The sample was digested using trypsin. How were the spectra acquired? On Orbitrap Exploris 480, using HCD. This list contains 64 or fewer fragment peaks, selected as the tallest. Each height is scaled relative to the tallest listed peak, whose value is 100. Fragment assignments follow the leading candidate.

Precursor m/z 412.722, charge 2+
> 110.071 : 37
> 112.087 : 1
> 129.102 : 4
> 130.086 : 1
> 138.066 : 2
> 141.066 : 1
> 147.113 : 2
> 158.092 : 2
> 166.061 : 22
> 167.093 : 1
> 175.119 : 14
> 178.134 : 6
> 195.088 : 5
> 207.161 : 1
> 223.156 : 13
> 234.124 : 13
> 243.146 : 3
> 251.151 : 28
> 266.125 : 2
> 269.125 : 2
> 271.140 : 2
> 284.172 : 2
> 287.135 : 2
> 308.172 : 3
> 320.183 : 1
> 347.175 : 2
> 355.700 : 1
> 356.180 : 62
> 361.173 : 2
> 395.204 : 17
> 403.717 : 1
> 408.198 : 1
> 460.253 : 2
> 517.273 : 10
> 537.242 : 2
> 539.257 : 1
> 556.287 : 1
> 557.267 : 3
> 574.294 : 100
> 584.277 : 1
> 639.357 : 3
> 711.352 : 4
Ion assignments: 110.071 -> imm. H; 112.087 -> imm. R-NH3; 158.092 -> y1-NH3; 167.093 -> internal HG-CO; 175.119 -> y1; 195.088 -> internal HG; 223.156 -> a2; 251.151 -> b2; 271.140 -> internal GGGV; 287.135 -> y2-NH3; 308.172 -> b3; 347.175 -> y7-H2O^2+; 356.180 -> y7^2+; 403.717 -> precursor-H2O^2+; 460.253 -> y4; 517.273 -> y5; 556.287 -> y6-H2O; 557.267 -> y6-NH3; 574.294 -> y6; 711.352 -> y7
Rank 1: LHGGGVER (99%)
Modified residues: none
Elemental formula: C34H57N13O11
Intensity explained: 76%
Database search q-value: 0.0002
Cleavage: one end was not made by the enzyme
Order not fixed by the main ion series: G5-E7